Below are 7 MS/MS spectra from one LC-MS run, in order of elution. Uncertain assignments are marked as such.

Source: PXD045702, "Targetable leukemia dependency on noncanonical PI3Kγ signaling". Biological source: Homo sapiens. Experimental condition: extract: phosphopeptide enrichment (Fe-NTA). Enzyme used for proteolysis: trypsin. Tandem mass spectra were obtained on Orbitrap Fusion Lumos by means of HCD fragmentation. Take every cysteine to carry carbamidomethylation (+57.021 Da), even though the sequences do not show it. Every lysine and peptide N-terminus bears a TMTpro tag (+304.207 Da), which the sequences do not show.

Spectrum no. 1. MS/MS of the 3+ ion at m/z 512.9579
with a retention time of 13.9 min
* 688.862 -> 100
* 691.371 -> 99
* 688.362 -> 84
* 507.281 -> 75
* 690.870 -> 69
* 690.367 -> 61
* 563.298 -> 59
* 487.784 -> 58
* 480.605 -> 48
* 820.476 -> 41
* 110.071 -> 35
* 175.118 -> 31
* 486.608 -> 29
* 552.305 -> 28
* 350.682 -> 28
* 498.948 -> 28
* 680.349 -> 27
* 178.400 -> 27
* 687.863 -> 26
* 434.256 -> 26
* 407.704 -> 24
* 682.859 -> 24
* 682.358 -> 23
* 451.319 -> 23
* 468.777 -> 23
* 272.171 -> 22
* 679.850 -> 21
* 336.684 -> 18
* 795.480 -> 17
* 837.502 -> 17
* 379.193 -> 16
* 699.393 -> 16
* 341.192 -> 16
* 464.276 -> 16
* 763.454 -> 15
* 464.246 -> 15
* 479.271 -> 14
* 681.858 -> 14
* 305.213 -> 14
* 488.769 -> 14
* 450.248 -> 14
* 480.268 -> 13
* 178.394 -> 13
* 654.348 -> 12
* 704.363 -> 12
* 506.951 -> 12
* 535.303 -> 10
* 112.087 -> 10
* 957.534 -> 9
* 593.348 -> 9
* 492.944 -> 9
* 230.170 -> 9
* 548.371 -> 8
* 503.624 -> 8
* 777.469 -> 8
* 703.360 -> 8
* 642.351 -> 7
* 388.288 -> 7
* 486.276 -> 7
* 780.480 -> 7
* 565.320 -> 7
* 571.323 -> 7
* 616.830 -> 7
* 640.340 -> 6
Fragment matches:
175.12  y1
272.17  y2
341.19  y3
780.48  y7
837.50  y8
487.78  y9^2
552.31  y10^2
434.26  b1
563.30  b2
350.68  b3^2
379.19  b4^2
407.70  b5^2
464.25  b6^2
480.27  y4-17
593.35  y5-17
763.45  y7-17
820.48  y8-17
957.53  y9-17
479.27  y9-17^2
535.30  a2
506.95  precursor-18^3
507.28  precursor-17^3
110.07  imm H
112.09  imm R-17
305.21  intact tag
Peptide candidates:
1) EEHGGLIRS[-18.0106]PR - strong

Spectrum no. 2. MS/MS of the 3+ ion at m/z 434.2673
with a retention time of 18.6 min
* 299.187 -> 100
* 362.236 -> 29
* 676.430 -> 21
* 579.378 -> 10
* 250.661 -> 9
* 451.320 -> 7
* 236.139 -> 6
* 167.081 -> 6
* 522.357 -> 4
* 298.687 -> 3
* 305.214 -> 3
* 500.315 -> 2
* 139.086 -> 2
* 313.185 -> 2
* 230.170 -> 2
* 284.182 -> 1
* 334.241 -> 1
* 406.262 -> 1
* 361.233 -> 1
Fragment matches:
451.32  y1
522.36  y2
579.38  y3
676.43  y4
362.24  b1
334.24  a1
500.32  a3
305.21  intact tag
Peptide candidates:
1) GPS[-18.0106]PPGAK - strong

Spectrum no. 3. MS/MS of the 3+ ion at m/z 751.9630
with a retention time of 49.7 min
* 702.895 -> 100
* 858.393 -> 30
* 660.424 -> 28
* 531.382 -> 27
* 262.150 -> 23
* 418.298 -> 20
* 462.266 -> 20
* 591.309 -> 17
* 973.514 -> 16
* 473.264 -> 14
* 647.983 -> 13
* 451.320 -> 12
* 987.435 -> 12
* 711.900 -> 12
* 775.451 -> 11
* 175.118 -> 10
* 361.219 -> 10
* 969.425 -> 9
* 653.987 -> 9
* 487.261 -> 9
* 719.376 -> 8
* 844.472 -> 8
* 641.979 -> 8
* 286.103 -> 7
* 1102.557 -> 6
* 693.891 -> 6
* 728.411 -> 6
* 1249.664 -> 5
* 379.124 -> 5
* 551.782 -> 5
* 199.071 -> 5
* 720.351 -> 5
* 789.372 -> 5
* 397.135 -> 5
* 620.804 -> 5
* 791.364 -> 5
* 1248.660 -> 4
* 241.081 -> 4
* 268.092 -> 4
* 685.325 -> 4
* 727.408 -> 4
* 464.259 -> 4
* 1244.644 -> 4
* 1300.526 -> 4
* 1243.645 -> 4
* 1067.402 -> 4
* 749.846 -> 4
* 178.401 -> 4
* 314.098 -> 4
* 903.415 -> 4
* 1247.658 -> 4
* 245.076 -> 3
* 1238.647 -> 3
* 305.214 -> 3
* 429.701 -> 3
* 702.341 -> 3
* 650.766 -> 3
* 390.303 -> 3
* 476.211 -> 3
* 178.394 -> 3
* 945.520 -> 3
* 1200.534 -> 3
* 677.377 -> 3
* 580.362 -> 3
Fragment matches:
175.12  y1
262.15  y2
361.22  y3
462.27  y4
591.31  y5
720.35  y6
418.30  b1
531.38  b2
660.42  b3
775.45  b4
1200.53  b7
702.34  y6-18
789.37  y7-98
844.47  b5-98
973.51  b6-98
1102.56  b7-98
390.30  a1
305.21  intact tag
Peptide candidates:
1) LLEDS[+79.9663]EES[+79.9663]S[+79.9663]EETVSR - very strong

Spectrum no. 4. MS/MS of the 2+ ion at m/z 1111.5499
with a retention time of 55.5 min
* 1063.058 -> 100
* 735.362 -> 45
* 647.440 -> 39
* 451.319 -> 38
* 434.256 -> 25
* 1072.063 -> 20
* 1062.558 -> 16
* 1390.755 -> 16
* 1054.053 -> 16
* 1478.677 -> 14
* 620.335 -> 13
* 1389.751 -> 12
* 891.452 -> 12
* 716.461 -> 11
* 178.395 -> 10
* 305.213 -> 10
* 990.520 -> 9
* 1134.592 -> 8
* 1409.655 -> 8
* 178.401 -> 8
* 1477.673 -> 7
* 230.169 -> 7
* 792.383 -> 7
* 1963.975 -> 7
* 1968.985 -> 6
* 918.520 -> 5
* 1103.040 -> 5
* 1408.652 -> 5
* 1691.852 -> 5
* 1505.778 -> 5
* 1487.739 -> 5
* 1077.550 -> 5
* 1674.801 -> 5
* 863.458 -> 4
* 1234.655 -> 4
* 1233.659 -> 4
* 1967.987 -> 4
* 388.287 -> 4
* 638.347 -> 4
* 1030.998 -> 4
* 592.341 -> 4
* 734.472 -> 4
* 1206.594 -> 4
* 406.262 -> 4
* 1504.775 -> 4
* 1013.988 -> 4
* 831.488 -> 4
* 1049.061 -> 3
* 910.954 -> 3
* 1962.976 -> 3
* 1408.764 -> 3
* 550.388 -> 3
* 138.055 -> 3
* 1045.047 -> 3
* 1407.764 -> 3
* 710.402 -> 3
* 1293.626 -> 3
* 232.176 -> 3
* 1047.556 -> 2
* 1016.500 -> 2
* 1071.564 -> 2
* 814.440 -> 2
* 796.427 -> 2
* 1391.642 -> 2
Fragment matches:
451.32  y1
550.39  y2
647.44  y3
734.47  y4
1016.50  y6
1487.74  y11
434.26  b1
620.34  b2
735.36  b3
792.38  b4
891.45  b5
990.52  b6
1077.55  b7
1206.59  b8
716.46  y4-18
831.49  y5-18
918.52  y6-98
1047.56  y7-98
1134.59  y8-98
1233.66  y9-98
1389.75  y11-98
1504.78  y12-98
1477.67  b11-98
406.26  a1
592.34  a2
863.46  a5
1062.56  precursor-98^2
1103.04  precursor-17^2
305.21  intact tag
1234.66  y9-98 13C
1390.76  y11-98 13C
1505.78  y12-98 13C
Peptide candidates:
1) EWN[+0.9840]GVVSES[+79.9663]DSPVK - strong

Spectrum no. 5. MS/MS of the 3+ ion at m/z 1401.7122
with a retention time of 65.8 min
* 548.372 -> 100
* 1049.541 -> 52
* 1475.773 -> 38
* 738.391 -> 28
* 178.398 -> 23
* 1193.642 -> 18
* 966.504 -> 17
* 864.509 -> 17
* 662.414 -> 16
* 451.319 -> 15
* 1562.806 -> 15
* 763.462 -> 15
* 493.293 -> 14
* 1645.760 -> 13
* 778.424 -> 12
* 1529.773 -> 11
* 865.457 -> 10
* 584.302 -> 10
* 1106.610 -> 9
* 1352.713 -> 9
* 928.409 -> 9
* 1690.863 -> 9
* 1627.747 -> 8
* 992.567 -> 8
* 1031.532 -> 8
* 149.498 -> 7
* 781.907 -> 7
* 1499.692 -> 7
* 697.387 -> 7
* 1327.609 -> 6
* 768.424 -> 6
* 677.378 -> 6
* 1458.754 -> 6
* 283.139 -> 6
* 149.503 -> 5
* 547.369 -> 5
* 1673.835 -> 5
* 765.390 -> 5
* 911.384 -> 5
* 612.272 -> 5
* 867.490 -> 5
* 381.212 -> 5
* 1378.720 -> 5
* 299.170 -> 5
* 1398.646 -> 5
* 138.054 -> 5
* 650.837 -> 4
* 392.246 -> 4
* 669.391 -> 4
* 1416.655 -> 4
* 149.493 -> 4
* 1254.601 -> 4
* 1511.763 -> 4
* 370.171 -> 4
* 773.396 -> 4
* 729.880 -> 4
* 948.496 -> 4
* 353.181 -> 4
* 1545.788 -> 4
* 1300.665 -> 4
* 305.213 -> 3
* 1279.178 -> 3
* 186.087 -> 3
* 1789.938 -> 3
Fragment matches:
451.32  y1
548.37  y2
662.41  y3
763.46  y4
864.51  y5
992.57  y6
1106.61  y7
1193.64  y8
1378.72  y10
1475.77  y11
738.39  y11^2
1562.81  y12
781.91  y12^2
1690.86  y13
1789.94  y14
1279.18  y22^2
392.25  b1
493.29  b2
677.38  b4
778.42  b5
865.46  b6
966.50  b7
1416.66  b11
1645.76  b13
1458.75  y11-17
729.88  y11-17^2
1545.79  y12-17
773.40  y12-17^2
1673.84  y13-17
948.50  b7-18
1049.54  b8-98
1327.61  b10-18
1398.65  b11-18
1499.69  b12-18
1627.75  b13-18
186.09  internal-GQ
283.14  internal-PGQ
299.17  internal-LGQ
370.17  internal-QSPG
584.30  internal-PTSLGQ
612.27  internal-PGQSNQ
305.21  intact tag
Peptide candidates:
1) STPSTSTT[+79.9663]PTATQPTSLGQLAVQSPGQSNQTTNPK picked at isotope +1 - very strong

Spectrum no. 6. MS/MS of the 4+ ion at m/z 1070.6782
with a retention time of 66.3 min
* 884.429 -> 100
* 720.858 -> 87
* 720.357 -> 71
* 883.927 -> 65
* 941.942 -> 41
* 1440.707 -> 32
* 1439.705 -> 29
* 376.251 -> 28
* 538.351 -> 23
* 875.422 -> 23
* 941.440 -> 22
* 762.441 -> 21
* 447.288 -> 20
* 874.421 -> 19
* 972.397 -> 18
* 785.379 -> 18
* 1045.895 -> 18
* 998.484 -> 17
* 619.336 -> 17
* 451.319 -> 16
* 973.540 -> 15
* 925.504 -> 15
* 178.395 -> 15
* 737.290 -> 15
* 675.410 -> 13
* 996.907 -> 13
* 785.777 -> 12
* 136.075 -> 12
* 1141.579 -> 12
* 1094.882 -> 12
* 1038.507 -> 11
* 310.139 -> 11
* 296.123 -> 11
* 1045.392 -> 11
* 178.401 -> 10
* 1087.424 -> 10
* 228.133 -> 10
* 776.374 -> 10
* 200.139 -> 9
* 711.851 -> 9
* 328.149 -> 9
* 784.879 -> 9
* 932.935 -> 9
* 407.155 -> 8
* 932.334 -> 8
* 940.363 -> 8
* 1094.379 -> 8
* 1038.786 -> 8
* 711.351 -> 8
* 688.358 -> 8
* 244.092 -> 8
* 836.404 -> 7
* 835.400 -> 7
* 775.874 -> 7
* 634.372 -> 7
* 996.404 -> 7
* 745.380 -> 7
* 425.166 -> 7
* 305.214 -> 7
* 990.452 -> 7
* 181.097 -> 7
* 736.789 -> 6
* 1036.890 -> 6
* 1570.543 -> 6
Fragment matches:
451.32  y1
538.35  y2
675.41  y3
762.44  y4
925.50  y5
1141.58  y7
1439.71  y10
720.36  y10^2
784.88  y11^2
835.40  y12^2
883.93  y13^2
941.44  y14^2
376.25  b1
447.29  b2
619.34  b4
972.40  b7
1087.42  b8
711.35  y10-18^2
775.87  y11-18^2
875.42  y13-17^2
932.94  y14-17^2
688.36  b5-98
745.38  b6-98
874.42  b7-98
200.14  internal-NL-28
228.13  internal-NL
244.09  internal-EN
310.14  internal-PTE-18
328.15  internal-PTE
407.16  internal-YEN
136.08  imm Y
305.21  intact tag
711.85  y10-18^2 13C
720.86  y10^2 13C
776.37  y11-18^2 13C
884.43  y13^2 13C
941.94  y14^2 13C
1440.71  y10 13C
Peptide candidates:
1) AAGDS[+79.9663]GEDS[+79.9663]DDS[+79.9663]DYENLIDPTEPSNSEYSHSK - moderate
2) AAGDS[+79.9663]GEDSDDS[+79.9663]DY[+79.9663]ENLIDPTEPSNSEYSHSK - very weak
3) AAGDS[+79.9663]GEDS[+79.9663]DDSDY[+79.9663]ENLIDPTEPSNSEYSHSK - very weak

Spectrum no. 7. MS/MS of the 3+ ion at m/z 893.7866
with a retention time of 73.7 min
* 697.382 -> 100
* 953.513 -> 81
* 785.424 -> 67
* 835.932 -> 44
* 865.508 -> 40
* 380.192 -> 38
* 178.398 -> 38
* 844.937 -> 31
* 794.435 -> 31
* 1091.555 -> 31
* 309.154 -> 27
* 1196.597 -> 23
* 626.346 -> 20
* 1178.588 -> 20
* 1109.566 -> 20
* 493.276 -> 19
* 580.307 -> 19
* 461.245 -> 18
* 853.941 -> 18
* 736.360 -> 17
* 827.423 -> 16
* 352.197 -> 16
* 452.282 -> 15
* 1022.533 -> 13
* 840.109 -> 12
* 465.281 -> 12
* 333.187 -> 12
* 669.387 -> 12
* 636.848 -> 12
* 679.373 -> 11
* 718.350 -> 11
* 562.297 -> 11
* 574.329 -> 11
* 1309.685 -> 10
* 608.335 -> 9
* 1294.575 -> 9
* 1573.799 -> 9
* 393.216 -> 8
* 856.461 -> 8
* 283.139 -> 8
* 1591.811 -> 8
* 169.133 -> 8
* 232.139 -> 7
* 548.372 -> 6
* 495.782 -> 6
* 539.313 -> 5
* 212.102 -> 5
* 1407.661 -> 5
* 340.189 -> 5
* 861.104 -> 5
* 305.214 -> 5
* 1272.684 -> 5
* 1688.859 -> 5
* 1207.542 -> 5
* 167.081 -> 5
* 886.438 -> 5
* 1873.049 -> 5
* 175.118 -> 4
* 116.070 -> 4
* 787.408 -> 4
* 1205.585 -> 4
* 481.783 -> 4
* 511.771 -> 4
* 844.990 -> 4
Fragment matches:
175.12  y1
232.14  y2
333.19  y3
461.25  y4
574.33  y5
785.42  y7
393.22  y7^2
856.46  y8
953.51  y9
1207.54  y11
1294.58  y12
1407.66  y13
452.28  b1
539.31  b2
626.35  b3
697.38  b4
794.44  b5
1272.68  b10
1022.53  y10-98
511.77  y10-98^2
1109.57  y11-98
1196.60  y12-98
1309.69  y13-98
1591.81  y16-98
1688.86  y17-98
844.94  y17-98^2
608.34  b3-18
679.37  b4-18
669.39  a4
212.10  internal-PN
283.14  internal-PNA
309.15  internal-PPN
380.19  internal-PPNA
493.28  internal-PPNAL
580.31  internal-PPNALS
305.21  intact tag
Peptide candidates:
1) FSSAPVPPNALSSS[+79.9663]PAPNIQTGR - very strong